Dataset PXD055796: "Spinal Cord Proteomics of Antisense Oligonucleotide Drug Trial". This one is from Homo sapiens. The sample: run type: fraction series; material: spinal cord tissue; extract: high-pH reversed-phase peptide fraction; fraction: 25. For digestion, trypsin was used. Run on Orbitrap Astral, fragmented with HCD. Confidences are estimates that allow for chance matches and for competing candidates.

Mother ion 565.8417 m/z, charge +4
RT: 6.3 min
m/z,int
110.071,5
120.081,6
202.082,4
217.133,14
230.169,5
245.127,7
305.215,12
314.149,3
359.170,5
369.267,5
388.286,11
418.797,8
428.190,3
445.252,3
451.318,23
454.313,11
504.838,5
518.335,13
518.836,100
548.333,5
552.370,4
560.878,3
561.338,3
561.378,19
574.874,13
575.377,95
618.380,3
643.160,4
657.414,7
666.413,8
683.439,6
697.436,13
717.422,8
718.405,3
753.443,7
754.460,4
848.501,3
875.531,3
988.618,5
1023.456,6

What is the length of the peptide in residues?
The peptide has 12 residues.

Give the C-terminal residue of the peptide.
It is lysine (K).

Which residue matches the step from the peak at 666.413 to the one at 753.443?
Gap: 87.030 | Match: serine (S) | Residue mass: 87.032

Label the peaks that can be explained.
451.318 [y1+ +K(tmtpro)], 666.413 [y3+ +TN], 753.443 [y4+ +S], 369.267 [b1++ +(tmtpro)-K(tmtpro)], 418.797 [b2++ +V], 454.313 [b3++ +A], 518.836 [b4++ +E], 575.377 [b5++ +I], 697.436 [b7++ +PF], 754.460 [b8++ +N], 848.501 [b10++ +ST], 548.333 [y2-NH3+], 561.338 [p-H2O++++], 202.082 [NS internal], 217.133 [PF-CO internal], 245.127 [PF internal], 359.170 [PFN internal], 120.081 [immonium F], 305.215 [cleaved tag]

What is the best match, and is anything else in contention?
* (tmtpro)-K(tmtpro)VAEIPFNSTNK(tmtpro), 0.99

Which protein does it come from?
Sodium/potassium-transporting ATPase subunit alpha-2 (ATP1A2, P50993), residues 474 to 485 (shared; other genes: 3).

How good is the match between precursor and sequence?
Taking 565.8425 as the calculated m/z, the error equals -1.4 ppm.